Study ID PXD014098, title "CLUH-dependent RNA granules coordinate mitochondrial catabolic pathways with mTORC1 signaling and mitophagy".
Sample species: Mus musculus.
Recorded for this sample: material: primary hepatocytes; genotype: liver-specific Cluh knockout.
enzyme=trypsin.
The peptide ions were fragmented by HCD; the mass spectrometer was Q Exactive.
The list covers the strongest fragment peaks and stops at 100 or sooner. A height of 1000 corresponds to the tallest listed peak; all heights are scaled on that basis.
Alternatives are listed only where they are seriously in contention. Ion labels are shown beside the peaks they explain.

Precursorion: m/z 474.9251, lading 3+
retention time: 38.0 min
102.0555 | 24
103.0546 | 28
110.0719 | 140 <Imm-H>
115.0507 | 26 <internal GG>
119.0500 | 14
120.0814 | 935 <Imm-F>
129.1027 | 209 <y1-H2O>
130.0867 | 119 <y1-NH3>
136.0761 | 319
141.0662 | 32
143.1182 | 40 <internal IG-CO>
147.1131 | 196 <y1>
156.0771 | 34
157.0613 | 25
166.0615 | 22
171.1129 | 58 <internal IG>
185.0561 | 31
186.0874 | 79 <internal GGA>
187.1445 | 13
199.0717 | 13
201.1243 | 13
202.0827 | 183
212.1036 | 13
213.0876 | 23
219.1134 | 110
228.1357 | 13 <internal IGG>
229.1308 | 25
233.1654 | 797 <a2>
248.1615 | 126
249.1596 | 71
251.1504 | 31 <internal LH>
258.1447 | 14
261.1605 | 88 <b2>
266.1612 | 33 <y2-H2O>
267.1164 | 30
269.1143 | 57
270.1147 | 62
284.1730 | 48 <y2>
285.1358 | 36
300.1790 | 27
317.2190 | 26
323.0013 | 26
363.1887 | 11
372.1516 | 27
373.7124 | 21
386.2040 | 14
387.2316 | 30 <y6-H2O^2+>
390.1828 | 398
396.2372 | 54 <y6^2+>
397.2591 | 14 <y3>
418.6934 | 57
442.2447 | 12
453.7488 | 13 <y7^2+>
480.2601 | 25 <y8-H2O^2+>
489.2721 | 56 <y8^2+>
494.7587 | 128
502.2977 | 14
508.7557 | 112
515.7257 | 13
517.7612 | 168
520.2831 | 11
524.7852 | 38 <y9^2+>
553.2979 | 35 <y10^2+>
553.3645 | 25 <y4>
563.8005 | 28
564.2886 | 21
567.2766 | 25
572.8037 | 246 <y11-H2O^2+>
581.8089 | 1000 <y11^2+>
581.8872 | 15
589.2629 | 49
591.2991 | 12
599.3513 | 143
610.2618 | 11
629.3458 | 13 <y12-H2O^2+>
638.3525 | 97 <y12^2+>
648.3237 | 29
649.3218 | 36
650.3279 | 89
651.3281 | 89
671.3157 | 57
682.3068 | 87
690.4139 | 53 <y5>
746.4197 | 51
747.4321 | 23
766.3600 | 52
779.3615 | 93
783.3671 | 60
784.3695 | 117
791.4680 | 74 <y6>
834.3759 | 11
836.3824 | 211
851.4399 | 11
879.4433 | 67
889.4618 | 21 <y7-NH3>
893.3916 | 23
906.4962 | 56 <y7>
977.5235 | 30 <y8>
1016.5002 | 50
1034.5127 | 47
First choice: FIGGAADTHRLHK
Confidence: high, 99%
Modified residues: none | Precursor mass error: +0.5 ppm | Explained intensity: 55% | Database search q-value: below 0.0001 | Neutral mass: 1421.753 Da | Residues whose order the peaks leave open: none